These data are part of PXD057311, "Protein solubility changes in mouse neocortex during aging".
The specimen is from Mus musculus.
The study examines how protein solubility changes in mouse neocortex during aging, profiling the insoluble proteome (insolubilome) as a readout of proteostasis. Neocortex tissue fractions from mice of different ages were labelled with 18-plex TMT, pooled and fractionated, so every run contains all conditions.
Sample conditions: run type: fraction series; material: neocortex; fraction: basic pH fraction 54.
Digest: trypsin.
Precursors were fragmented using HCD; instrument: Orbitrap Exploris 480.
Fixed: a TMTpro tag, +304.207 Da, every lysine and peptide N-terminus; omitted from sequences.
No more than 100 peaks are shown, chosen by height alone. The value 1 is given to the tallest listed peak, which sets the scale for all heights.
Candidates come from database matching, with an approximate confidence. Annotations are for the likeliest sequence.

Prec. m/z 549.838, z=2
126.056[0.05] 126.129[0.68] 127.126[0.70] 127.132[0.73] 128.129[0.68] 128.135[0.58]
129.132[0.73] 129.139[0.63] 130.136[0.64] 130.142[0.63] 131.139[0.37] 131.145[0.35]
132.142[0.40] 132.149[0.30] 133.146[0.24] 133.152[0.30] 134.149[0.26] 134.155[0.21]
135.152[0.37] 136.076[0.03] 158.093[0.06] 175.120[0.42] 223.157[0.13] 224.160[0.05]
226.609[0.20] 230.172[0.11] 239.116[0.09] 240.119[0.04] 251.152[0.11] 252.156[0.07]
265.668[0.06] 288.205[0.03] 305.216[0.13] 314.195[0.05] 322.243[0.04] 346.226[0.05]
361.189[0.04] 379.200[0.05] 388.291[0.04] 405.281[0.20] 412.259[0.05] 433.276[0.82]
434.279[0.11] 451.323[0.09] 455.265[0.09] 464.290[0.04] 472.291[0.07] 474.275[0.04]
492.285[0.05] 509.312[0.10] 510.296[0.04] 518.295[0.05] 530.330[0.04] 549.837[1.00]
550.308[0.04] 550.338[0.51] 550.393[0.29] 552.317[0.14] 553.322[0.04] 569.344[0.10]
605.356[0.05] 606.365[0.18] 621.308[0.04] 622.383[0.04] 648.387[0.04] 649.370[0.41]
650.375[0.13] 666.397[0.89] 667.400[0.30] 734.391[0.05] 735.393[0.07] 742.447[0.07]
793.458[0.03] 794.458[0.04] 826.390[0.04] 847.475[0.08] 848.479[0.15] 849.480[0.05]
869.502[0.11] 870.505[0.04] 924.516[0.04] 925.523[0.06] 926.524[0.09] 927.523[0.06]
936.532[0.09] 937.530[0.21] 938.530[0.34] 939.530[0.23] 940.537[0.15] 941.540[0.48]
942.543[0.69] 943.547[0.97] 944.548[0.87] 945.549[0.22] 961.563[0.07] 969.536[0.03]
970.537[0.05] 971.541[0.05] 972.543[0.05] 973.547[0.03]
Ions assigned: 175.12 y1 +R | 288.21 y2 +I | 472.29 y4 +PS | 569.34 y5 +P | 666.40 y6 +P | 433.28 b1 +Q | 530.33 b2 +P | 158.09 y1-NH3 | 455.27 y4-NH3 | 552.32 y5-NH3 | 648.39 y6-H2O | 649.37 y6-NH3 | 793.46 b5-H2O | 405.28 a1 | 549.84 parent 2+ | 379.20 internal PPPS | 492.29 internal PPPSI | 305.22 cleaved tag | 126.13 tag reporter | 127.13 tag reporter | 127.13 tag reporter | 128.13 tag reporter | 128.14 tag reporter | 129.13 tag reporter | 129.14 tag reporter | 130.14 tag reporter | 130.14 tag reporter | 131.14 tag reporter | 131.15 tag reporter | 132.14 tag reporter | 132.15 tag reporter | 133.15 tag reporter | 133.15 tag reporter | 134.15 tag reporter | 134.16 tag reporter | 135.15 tag reporter | 434.28 b1 13C | 550.34 parent 2+ 13C | 553.32 y5-NH3 13C | 650.38 y6-NH3 13C | 667.40 y6 13C
Likeliest peptide: QPPPSIR (high)
Formula: C43[13C]7H84N12[15N]2O13
Matched intensity: 65%
Bonds covered: 5 of 6
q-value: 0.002
Protein match: Protein PRRC2C (Prrc2c, Q3TLH4)
Observed mass: 1097.661 Da